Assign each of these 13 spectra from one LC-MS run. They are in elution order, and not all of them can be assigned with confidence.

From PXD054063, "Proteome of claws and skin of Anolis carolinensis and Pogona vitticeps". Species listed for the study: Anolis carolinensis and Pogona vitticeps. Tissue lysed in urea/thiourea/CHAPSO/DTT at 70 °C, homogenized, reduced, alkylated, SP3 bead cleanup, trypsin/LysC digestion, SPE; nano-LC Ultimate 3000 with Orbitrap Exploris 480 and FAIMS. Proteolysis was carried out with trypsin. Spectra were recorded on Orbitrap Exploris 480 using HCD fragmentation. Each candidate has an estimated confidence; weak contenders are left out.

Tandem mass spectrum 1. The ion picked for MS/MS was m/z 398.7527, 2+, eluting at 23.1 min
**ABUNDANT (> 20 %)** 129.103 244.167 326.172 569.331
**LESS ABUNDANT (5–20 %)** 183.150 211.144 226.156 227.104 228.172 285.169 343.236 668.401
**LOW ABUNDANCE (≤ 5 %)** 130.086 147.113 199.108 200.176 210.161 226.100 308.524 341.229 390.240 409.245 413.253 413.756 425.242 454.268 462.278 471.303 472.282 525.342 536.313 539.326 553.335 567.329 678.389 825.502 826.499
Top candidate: KVPEVPK (0.99)
Peak assignments:
| m/z | ion |
|---|---|
| 147.113 | y1 |
| 244.167 | y2 |
| 343.236 | y3 |
| 472.282 | y4 |
| 569.331 | y5 |
| 285.169 | y5^2 |
| 668.401 | y6 |
| 228.172 | b2 |
| 454.268 | b4 |
| 553.335 | b5 |
| 129.103 | y1-H2O |
| 130.086 | y1-NH3 |
| 226.156 | y2-H2O |
| 210.161 | b2-H2O |
| 211.144 | b2-NH3 |
| 536.313 | b5-NH3 |
| 200.176 | a2 |
| 525.342 | a5 |
| 390.240 | prec-NH3^2 |
| 199.108 | int PE-CO |
| 227.104 | int PE |
| 326.172 | int VPE |
| 425.242 | int VPEV |

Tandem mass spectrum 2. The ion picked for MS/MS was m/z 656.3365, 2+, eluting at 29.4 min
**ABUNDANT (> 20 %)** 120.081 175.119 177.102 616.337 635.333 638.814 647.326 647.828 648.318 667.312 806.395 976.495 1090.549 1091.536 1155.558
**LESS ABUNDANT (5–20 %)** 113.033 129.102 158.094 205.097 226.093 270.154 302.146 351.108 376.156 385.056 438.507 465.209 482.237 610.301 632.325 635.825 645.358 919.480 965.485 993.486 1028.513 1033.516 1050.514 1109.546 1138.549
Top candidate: GFGGGIRGQYGSR (0.99)
Peak assignments:
| m/z | ion |
|---|---|
| 175.119 | y1 |
| 482.237 | y4 |
| 610.301 | y5 |
| 667.312 | y6 |
| 205.097 | b2 |
| 376.156 | b5 |
| 645.358 | b7 |
| 993.486 | b10 |
| 1050.514 | b11 |
| 158.094 | y1-NH3 |
| 302.146 | y3-NH3 |
| 465.209 | y4-NH3 |
| 806.395 | y7-NH3 |
| 919.480 | y8-NH3 |
| 976.495 | y9-NH3 |
| 1033.516 | y10-NH3 |
| 1090.549 | y11-NH3 |
| 177.102 | a2 |
| 647.326 | prec-H2O^2 |
| 647.828 | prec-NH3^2 |
| 120.081 | imm. F |

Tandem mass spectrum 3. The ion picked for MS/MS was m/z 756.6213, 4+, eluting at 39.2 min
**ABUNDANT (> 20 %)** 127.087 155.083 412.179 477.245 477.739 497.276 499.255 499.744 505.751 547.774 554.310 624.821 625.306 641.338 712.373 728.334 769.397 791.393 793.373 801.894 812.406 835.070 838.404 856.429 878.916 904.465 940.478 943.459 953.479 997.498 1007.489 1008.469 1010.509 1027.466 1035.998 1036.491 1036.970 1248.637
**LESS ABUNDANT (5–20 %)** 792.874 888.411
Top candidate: GHRGFSGLQGPPGPPGSPGEQGPSGSSGPAGPR (0.90)
Peak assignments:
| m/z | ion |
|---|---|
| 497.276 | y5 |
| 554.310 | y6 |
| 641.338 | y7 |
| 888.411 | y20^2 |
| 812.406 | b8 |
| 940.478 | b9 |
| 997.498 | b10 |
| 499.255 | b10^2 |
| 547.774 | b11^2 |
| 1248.637 | b13 |
| 624.821 | b13^2 |
| 1008.469 | y12-H2O |

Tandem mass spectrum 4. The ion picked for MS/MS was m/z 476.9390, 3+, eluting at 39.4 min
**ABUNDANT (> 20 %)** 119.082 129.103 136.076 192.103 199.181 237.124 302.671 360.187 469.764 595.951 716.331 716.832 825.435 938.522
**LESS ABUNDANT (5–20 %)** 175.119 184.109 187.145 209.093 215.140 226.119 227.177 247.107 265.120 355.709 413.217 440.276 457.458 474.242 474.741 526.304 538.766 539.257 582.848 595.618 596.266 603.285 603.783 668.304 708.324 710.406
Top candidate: YTLILDNGVHRK (0.99)
Peak assignments:
| m/z | ion |
|---|---|
| 440.276 | y3 |
| 710.406 | y6 |
| 355.709 | y6^2 |
| 825.435 | y7 |
| 413.217 | y7^2 |
| 938.522 | y8 |
| 469.764 | y8^2 |
| 526.304 | y9^2 |
| 582.848 | y10^2 |
| 265.120 | b2 |
| 129.103 | y1-H2O |
| 247.107 | b2-H2O |
| 360.187 | b3-H2O |
| 237.124 | a2 |
| 136.076 | imm. Y |

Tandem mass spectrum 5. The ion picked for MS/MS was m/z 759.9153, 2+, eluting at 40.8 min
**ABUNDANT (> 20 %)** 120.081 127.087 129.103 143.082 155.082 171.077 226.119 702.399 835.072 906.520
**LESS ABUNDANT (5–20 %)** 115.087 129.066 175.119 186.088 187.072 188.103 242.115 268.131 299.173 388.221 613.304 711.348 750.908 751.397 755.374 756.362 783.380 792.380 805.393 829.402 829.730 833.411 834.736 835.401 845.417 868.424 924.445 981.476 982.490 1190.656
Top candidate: DGRNGLPGPVGPAGVR (0.90)
Peak assignments:
| m/z | ion |
|---|---|
| 175.119 | y1 |
| 906.520 | y10 |
| 1190.656 | y13 |
| 702.399 | y15^2 |
| 613.304 | b6 |
| 750.908 | prec-H2O^2 |
| 751.397 | prec-NH3^2 |
| 226.119 | int GPA |

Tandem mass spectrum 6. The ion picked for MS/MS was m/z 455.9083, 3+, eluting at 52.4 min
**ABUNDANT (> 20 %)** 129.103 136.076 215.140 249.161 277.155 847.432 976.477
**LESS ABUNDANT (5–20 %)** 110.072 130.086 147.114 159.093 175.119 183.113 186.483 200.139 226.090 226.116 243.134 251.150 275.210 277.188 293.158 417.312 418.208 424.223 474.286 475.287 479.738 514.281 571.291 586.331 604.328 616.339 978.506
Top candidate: LYIEGWEEAKK (0.99)
Peak assignments:
| m/z | ion |
|---|---|
| 147.114 | y1 |
| 275.210 | y2 |
| 475.287 | y4 |
| 604.328 | y5 |
| 847.432 | y7 |
| 424.223 | y7^2 |
| 976.477 | y8 |
| 277.155 | b2 |
| 129.103 | y1-H2O |
| 130.086 | y1-NH3 |
| 586.331 | y5-H2O |
| 479.738 | y8-H2O^2 |
| 249.161 | a2 |
| 200.139 | int AK |
| 215.140 | int IE-CO |
| 243.134 | int IE |
| 136.076 | imm. Y |
| 159.093 | imm. W |

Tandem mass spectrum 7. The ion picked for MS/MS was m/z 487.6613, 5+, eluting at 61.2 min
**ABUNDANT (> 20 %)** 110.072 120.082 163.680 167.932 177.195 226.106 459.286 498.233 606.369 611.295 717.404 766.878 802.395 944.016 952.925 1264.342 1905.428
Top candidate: NEDVIHKYHLPADAPQFIQAK (0.60)
Peak assignments:
| m/z | ion |
|---|---|
| 459.286 | y4 |
| 606.369 | y5 |
| 766.878 | b13^2 |
| 802.395 | b14^2 |
| 717.404 | y6-NH3 |
| 110.072 | imm. H |
| 120.082 | imm. F |

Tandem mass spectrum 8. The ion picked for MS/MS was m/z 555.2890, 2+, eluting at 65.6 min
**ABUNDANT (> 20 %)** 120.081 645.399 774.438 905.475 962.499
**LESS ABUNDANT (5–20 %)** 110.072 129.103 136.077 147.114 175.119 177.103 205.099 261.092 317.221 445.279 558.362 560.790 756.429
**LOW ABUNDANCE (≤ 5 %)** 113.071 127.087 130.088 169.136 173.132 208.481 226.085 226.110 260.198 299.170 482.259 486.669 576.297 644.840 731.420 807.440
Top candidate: FGMESLQGLK (0.99)
Peak assignments:
| m/z | ion |
|---|---|
| 147.114 | y1 |
| 260.198 | y2 |
| 317.221 | y3 |
| 445.279 | y4 |
| 558.362 | y5 |
| 645.399 | y6 |
| 774.438 | y7 |
| 905.475 | y8 |
| 962.499 | y9 |
| 205.099 | b2 |
| 129.103 | y1-H2O |
| 130.088 | y1-NH3 |
| 756.429 | y7-H2O |
| 177.103 | a2 |
| 261.092 | int ME |
| 299.170 | int LQG |
| 120.081 | imm. F |

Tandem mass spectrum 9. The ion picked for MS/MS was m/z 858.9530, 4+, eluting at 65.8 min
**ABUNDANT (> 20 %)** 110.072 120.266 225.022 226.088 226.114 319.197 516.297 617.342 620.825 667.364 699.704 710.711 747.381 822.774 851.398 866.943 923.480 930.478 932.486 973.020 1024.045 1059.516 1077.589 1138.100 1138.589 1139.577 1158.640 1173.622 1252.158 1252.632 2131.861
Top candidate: IRAAMYPETVEDRSLLVTTQVEGQQTNVQR (0.90)
Peak assignments:
| m/z | ion |
|---|---|
| 516.297 | y4 |
| 617.342 | y5 |
| 930.478 | y8 |
| 1059.516 | y9 |
| 932.486 | b8 |
| 866.943 | b15^2 |
| 923.480 | b16^2 |
| 973.020 | b17^2 |
| 1138.100 | b20^2 |
| 1252.158 | b22^2 |
| 1077.589 | y19-H2O^2 |

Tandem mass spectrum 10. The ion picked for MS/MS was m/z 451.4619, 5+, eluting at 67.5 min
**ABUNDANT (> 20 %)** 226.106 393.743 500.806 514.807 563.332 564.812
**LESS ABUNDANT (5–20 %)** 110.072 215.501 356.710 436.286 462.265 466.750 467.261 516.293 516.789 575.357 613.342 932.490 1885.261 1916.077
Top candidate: RVQRFVLEPPVGYHLISSR (0.90)
Peak assignments:
| m/z | ion |
|---|---|
| 462.265 | y4 |
| 575.357 | y5 |
| 356.710 | y6^2 |
| 932.490 | y8 |
| 466.750 | y8^2 |
| 516.293 | y9^2 |
| 564.812 | y10^2 |
| 613.342 | y11^2 |
| 393.743 | b6^2 |
| 514.807 | b8^2 |
| 563.332 | b9^2 |
| 110.072 | imm. H |

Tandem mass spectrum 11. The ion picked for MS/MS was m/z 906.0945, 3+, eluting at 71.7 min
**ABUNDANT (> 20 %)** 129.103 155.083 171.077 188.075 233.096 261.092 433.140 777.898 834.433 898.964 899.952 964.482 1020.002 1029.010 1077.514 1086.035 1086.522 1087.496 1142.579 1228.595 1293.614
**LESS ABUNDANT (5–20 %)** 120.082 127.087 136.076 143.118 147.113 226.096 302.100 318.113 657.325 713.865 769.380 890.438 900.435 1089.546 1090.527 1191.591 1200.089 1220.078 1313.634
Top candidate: MEGDLNEMEIQLSHANRQAAEAMK (0.70); alternatively MEGDLNEMEIQLSHANRMAAEAQK (0.30)
Peak assignments (top candidate):
| m/z | ion |
|---|---|
| 147.113 | y1 |
| 1089.546 | y10 |
| 1313.634 | y12 |
| 657.325 | y12^2 |
| 713.865 | y13^2 |
| 777.898 | y14^2 |
| 834.433 | y15^2 |
| 898.964 | y16^2 |
| 964.482 | y17^2 |
| 1029.010 | y18^2 |
| 1086.035 | y19^2 |
| 1142.579 | y20^2 |
| 1200.089 | y21^2 |
| 1228.595 | y22^2 |
| 261.092 | b2 |
| 318.113 | b3 |
| 433.140 | b4 |
| 1220.078 | b22^2 |
| 129.103 | y1-H2O |
| 769.380 | y14-NH3^2 |
| 890.438 | y16-NH3^2 |
| 1020.002 | y18-H2O^2 |
| 1077.514 | y19-NH3^2 |
| 233.096 | a2 |
| 302.100 | int EGD |

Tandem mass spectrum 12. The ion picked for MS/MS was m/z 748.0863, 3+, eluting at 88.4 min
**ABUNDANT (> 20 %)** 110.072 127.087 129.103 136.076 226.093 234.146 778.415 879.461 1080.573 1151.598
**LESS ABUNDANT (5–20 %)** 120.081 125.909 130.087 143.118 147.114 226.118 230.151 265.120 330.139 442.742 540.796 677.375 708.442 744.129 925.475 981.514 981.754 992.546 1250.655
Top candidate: RIPIVEGEGEAVLTTAMLQSK (0.90)
Peak assignments:
| m/z | ion |
|---|---|
| 147.114 | y1 |
| 234.146 | y2 |
| 677.375 | y6 |
| 778.415 | y7 |
| 879.461 | y8 |
| 992.546 | y9 |
| 708.442 | b6 |
| 1080.573 | b10 |
| 540.796 | b10^2 |
| 1151.598 | b11 |
| 1250.655 | b12 |
| 129.103 | y1-H2O |
| 130.087 | y1-NH3 |
| 127.087 | b2-NH3^2 |

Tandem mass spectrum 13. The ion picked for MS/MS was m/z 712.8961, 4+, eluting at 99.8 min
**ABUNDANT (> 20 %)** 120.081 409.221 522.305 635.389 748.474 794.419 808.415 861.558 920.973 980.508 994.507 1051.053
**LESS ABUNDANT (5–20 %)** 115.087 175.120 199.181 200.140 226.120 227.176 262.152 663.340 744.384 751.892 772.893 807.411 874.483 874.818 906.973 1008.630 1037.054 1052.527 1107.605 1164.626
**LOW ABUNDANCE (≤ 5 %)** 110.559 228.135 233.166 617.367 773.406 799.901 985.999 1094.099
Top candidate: NIFTRPSGSRIEEGAPQFLILLFSR (0.99)
Peak assignments:
| m/z | ion |
|---|---|
| 175.120 | y1 |
| 262.152 | y2 |
| 409.221 | y3 |
| 522.305 | y4 |
| 635.389 | y5 |
| 748.474 | y6 |
| 861.558 | y7 |
| 1008.630 | y8 |
| 617.367 | y10^2 |
| 874.483 | y23^3 |
| 228.135 | b2 |
| 744.384 | b13^2 |
| 772.893 | b14^2 |
| 808.415 | b15^2 |
| 920.973 | b17^2 |
| 994.507 | b18^2 |
| 663.340 | b18^3 |
| 1051.053 | b19^2 |
| 799.901 | b15-NH3^2 |
| 985.999 | b18-NH3^2 |
| 200.140 | a2 |
| 199.181 | int LI-CO |
| 226.120 | int PQ |
| 227.176 | int LI |
| 120.081 | imm. F |
| 874.818 | y23^3 isotope |